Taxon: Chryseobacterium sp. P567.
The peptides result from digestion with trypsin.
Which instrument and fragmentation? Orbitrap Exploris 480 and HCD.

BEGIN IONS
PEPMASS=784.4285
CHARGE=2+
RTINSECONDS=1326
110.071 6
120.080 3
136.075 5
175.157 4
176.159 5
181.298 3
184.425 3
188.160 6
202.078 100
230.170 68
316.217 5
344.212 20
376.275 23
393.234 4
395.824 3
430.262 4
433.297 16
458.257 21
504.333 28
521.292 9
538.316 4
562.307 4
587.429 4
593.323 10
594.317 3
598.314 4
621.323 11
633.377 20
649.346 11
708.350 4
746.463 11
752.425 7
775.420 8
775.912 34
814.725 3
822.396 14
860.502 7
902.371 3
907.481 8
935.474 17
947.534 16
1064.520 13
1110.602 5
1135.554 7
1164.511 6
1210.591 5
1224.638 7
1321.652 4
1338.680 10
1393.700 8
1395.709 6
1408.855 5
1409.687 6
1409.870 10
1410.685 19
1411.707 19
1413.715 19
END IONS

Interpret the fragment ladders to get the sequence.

Taking the precursor at m/z 784.4285 with its charge of 2+, we get a neutral mass of 1566.842 Da.

y series read C-terminus first; origin at water plus a proton (19.018):
y1 376.275: +357.257 = K(+229.16)
y2 433.297: +57.022 = G
y3 504.333: +71.036 = A
y4 633.377: +129.044 = E
y5 746.463: +113.086 = L/I
y6 860.502: +114.039 = N
y7 947.534: +87.032 = S
y8 1110.602: +163.068 = Y
y9 1224.638: +114.036 = N
What is left from the last y ion to MH+: 343.21 = N with the terminal +229.16

With a proton (1.007) as the starting point, the b ladder from the N-terminus reads:
b1 344.212: +343.205 = N with the terminal +229.16
b2 458.257: +114.045 = N
b3 621.323: +163.066 = Y
b4 708.350: +87.027 = S
b5 822.396: +114.046 = N
b6 935.474: +113.078 = L/I
b7 1064.520: +129.046 = E
b8 1135.554: +71.034 = A
Delta (MH+ - H2O - last b): 414.29 = tentatively G + K(+229.16), order unknown

[TMT6plex]-NNYSNLEAGK[TMT6plex], calculated mass 1566.841 Da, is the peptide that was matched. The steps do not tell L from I, so the letters chosen there are not shown by the ladders.

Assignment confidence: very strong, 99%
Ions assigned: 136.08 Y immonium, 230.17 cleaved tag, 316.22 a1, 344.21 b1, 376.28 y1, 430.26 a2, 433.30 y2, 458.26 b2, 504.33 y3, 593.32 a3, 621.32 b3, 633.38 y4, 708.35 b4, 746.46 y5, 775.42 p-H2O^2, 775.91 p-NH3^2, 822.40 b5, 860.50 y6, 907.48 a6, 935.47 b6, 947.53 y7, 1064.52 b7, 1110.60 y8, 1135.55 b8, 1224.64 y9